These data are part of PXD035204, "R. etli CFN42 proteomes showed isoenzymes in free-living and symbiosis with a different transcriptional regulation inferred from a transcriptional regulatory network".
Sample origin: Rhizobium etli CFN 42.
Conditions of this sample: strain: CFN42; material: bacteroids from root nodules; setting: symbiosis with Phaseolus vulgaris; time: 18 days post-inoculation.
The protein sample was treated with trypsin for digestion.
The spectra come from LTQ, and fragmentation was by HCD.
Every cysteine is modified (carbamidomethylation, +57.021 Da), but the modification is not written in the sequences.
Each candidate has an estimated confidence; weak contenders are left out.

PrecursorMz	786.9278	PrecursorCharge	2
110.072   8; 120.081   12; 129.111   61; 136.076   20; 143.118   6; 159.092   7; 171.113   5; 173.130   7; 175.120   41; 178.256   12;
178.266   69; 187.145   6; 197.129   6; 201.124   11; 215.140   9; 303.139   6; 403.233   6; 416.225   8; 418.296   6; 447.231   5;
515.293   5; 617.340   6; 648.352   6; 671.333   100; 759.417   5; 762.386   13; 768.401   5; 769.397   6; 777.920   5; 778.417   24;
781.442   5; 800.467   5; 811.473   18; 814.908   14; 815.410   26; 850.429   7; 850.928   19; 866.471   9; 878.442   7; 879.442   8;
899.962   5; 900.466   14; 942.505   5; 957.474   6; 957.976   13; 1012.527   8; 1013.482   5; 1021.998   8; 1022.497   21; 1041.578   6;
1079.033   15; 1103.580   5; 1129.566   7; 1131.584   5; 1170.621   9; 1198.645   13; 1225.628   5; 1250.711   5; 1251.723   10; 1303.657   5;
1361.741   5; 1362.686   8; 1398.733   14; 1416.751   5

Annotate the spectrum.
y1 +R = 175.12 | y3 +LD = 403.23 | y6 +MVE = 762.39 | y9 +LLD = 1103.58 | y11 +AE = 1303.66 | y12 +I = 1416.75 | b7 = 811.47 | b8 +M = 942.51 | b9 +V = 1041.58 | b10 +E = 1170.62 | b12 +LD = 1398.73 | a1 = 129.11 | precursor-H2O++ = 777.92 | precursor-NH3++ = 778.42

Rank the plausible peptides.
RIAELLDMVELDR
ID confidence: 99%

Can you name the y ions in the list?
y1, y3, y6, y9, y11 and y12.